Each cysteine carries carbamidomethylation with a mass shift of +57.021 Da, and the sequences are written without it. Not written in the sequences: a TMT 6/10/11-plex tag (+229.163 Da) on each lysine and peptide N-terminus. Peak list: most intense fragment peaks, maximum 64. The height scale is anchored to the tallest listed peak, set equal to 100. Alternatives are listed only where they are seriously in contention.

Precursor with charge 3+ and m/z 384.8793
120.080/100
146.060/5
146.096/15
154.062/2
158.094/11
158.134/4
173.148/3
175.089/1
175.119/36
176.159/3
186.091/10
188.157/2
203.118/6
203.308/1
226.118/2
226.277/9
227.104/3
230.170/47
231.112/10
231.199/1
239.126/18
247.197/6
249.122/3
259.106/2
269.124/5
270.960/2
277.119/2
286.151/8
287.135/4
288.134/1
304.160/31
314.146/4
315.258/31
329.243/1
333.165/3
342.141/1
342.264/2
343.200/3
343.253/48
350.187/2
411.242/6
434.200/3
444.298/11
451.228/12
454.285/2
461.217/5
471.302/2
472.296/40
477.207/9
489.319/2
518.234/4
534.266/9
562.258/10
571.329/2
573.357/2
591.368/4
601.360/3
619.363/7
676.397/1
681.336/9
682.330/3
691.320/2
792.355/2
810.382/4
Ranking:
- IEFT[Dehydrated]FER | 0.90
Modifications: dehydration on T4
Chemical formula: C52[13C]4H82N11[15N]O14
Theoretical neutral mass: 1151.6178 Da
Bond coverage: 6 of 6
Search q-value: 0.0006
Species: Homo sapiens
Precursor neutral mass: 1151.616 Da
Order not shown by the fragments: none
Fragment assignments: imm. F (120.080), y1-NH3 (158.094), y1 (175.119), internal FT[Dehydrated]-CO (203.118), y3^2 (226.118), intact tag (230.170), internal FT[Dehydrated] (231.112), internal EF-CO (249.122), internal EF-H2O (259.106), internal EF (277.119), y2-H2O (286.151), y2-NH3 (287.135), y2 (304.160), a1 (315.258), b1 (343.253), y3-NH3 (434.200), a2 (444.298), y3 (451.228), b2-H2O (454.285), b2 (472.296), y4 (534.266), a3 (591.368), b3 (619.363), y5 (681.336), y6 (810.382)

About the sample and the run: The sample analysed here came from Homo sapiens. Recorded for this sample: strain: SaOS-2; material: osteosarcoma cells; tmt mix: MST4 overexpression and empty vector control, three replicates each. Enzyme used for proteolysis: trypsin. The measurements used Orbitrap Fusion as the mass spectrometer and HCD for fragmentation.